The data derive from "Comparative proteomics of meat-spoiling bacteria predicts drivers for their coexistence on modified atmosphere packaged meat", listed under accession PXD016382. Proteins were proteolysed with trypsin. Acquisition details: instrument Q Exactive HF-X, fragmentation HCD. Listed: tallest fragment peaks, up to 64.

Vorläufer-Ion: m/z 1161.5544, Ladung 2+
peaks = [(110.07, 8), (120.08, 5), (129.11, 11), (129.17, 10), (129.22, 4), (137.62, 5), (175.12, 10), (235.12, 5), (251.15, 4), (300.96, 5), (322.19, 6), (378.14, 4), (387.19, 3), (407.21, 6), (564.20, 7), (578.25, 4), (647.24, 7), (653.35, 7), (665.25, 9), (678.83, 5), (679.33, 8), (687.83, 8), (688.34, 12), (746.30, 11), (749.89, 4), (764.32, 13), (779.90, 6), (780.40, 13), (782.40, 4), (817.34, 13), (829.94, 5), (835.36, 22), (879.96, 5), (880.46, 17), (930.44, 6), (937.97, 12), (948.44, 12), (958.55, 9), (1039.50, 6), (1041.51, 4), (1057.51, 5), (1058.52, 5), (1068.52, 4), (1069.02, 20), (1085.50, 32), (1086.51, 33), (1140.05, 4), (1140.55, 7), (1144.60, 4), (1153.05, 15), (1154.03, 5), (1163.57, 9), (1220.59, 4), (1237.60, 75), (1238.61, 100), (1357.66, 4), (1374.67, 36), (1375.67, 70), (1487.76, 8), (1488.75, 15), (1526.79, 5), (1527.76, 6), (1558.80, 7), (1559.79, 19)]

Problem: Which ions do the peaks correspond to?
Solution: 110.07 immonium H | 120.08 immonium F | 175.12 y1 | 235.12 internal-HP | 251.15 internal-IH | 322.19 internal-AIH | 378.14 internal-DFD | 387.19 internal-DTVA | 407.21 y3 | 564.20 b5 | 647.24 b6-H2O | 653.35 y5 | 665.25 b6 | 678.83 y12-H2O++ | 679.33 y12-NH3++ | 687.83 y12++ | 688.34 y12++ iso1 | 746.30 b7-H2O | 764.32 b7 | 779.90 y14++ | 782.40 y6 | 817.34 b8-H2O | 835.36 b8 | 879.96 y16++ | 930.44 b9-H2O | 948.44 b9 | 1039.50 y9 | 1057.51 a10 | 1058.52 a10 iso1 | 1068.52 y19++ | 1085.50 b10 | 1086.51 b10 iso1 | 1140.55 y10 | 1153.05 prec-NH3++ | 1220.59 y11-NH3 | 1237.60 y11 | 1238.61 y11 iso1 | 1374.67 y12 | 1487.76 y13 | 1558.80 y14

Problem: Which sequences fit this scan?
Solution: ADFDDTVAIHPTGAEEFVTMR (0.99)

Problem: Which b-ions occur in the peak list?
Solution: b5, b6, b7, b8, b9 and b10.

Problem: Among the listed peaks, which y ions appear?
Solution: y1, y3, y5, y6, y9, y10, y11, y12, y13, y14, y16 and y19.

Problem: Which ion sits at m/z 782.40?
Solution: That peak, m/z 782.40, is y6: the last 6 residues (EFVTMR), charge 1+.

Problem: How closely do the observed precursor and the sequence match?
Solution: From the calculated m/z, 1161.5390, an error of +13.3 ppm follows.